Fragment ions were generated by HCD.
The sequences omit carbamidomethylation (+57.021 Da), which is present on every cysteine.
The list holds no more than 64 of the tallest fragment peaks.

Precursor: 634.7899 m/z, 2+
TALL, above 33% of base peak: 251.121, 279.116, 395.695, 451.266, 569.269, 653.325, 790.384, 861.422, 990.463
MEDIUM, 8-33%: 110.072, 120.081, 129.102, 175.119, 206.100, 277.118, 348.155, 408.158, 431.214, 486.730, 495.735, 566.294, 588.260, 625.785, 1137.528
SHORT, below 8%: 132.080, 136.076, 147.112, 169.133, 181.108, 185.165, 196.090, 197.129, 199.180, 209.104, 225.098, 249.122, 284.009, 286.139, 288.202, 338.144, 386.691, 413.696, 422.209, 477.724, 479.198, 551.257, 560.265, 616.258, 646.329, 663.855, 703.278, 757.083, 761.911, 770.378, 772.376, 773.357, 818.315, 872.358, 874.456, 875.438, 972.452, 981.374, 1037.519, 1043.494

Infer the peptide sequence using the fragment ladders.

The uncharged mass of the precursor at m/z 634.7899 (2+) is 1267.565 Da.

y ladder (C-terminus first), start = water + proton (19.018):
y1 175.119: +156.101 = R
y2 288.202: +113.083 = L/I
y3 451.266: +163.064 = Y
y4 566.294: +115.028 = D
y5 653.325: +87.031 = S
y6 790.384: +137.059 = H
y7 861.422: +71.038 = A
y8 990.463: +129.041 = E
y9 1137.528: +147.065 = F
Going from the last y ion to the whole peptide (MH+): 131.04 = M

Here is the b series, read from the N-terminus and starting from a proton (1.007):
b2 279.116: +278.109 = maybe D + Y, or F + M; order not shown
b3 408.158: +129.042 = E
b4 479.198: +71.040 = A
b5 616.258: +137.060 = H
b7 818.315: +202.057 = maybe D + S; order not shown
b8 981.374: +163.059 = Y
The gap from the last b ion to the whole peptide (MH+, less water) is 269.19, which corresponds to maybe L/I + R; order not shown

Assigned peptide MFEAHSDYIR, theoretical mass 1267.566 Da. The mass differences alone cannot distinguish L from I.

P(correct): 99%
Marked peaks:
110.072 imm H
120.081 imm F
136.076 imm Y
175.119 y1
181.108 int. AH-CO
209.104 int. AH
225.098 int. HS
249.122 int. FE-CO
251.121 a2
277.118 int. FE
279.116 b2
288.202 y2
338.144 int. EAH
348.155 int. FEA
386.691 y6-H2O++
395.695 y6++
408.158 b3
422.209 y7-H2O++
431.214 y7++
451.266 y3
479.198 b4
486.730 y8-H2O++
495.735 y8++
560.265 y9-H2O++
566.294 y4
569.269 y9++
588.260 a5
616.258 b5
625.785 p-H2O++
653.325 y5
772.376 y6-H2O
773.357 y6-NH3
790.384 y6
818.315 b7
861.422 y7
972.452 y8-H2O
981.374 b8
990.463 y8
1137.528 y9